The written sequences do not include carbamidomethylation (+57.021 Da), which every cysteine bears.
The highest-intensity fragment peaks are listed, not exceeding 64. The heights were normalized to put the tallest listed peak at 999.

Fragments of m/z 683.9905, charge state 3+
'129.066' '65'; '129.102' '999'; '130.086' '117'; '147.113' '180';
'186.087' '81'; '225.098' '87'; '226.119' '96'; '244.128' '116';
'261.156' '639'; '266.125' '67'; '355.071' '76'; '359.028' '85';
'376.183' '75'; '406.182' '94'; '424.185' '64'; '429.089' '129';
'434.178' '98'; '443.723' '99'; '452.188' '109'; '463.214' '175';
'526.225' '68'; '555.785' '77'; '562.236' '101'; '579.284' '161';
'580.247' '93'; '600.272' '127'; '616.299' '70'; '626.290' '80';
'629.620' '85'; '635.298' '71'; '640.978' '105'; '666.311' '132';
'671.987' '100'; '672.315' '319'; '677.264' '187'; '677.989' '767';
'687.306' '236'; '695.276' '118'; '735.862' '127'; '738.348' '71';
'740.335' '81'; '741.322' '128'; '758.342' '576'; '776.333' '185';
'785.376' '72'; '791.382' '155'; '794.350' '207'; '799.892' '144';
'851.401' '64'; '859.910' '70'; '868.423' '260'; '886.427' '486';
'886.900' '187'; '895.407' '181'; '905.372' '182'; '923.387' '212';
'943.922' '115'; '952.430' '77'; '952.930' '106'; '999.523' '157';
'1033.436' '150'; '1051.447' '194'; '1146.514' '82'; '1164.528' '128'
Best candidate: EGQHQDVEQLKASHSDNK, probability 99%
PTMs: none
Molecular formula: C83H132N28O33
Theoretical neutral mass: 2048.9512 Da
Precursor mass error: -0.7 ppm
Bond coverage: 16 of 17
From protein: Saxitoxin and tetrodotoxin-binding protein 1 (A0A8C4IPC3)
Location: 154-171
Precursor neutral mass: 2048.950 Da
Order taken from the database: G2-Q3
Annotated peaks: 129.10 [y1-18], 130.09 [y1-17], 147.11 [y1], 186.09 [internal GQ], 225.10 [internal SH], 244.13 [y2-17], 261.16 [y2], 266.13 [internal QH], 376.18 [y3], 434.18 [b4-18], 443.72 [y8^2], 452.19 [b4], 463.21 [y4], 526.23 [b9^2], 555.79 [y10-17^2], 562.24 [b5-18], 579.28 [y15^3], 580.25 [b5], 600.27 [y5], 640.98 [y17^3], 677.26 [b6-18], 677.99 [parent-18^3], 687.31 [y6], 695.28 [b6], 735.86 [y13^2], 740.34 [y7-18], 741.32 [y7-17], 758.34 [y7], 776.33 [b7-18], 785.38 [b14-18^2], 791.38 [y14-17^2], 794.35 [b7], 799.89 [y14^2], 859.91 [y15-17^2], 868.42 [y15^2], 886.90 [b16-17^2], 895.41 [b16^2], 905.37 [b8-18], 923.39 [b8], 943.92 [b17-17^2], 952.43 [b17^2], 952.93 [b17^2 13C], 999.52 [y9], 1033.44 [b9-18], 1051.45 [b9], 1146.51 [b10-18], 1164.53 [b10]

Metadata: The sample was sourced from Dicentrarchus labrax. Proteins were subjected to digestion with trypsin. Instrument of acquisition: Orbitrap Exploris 480.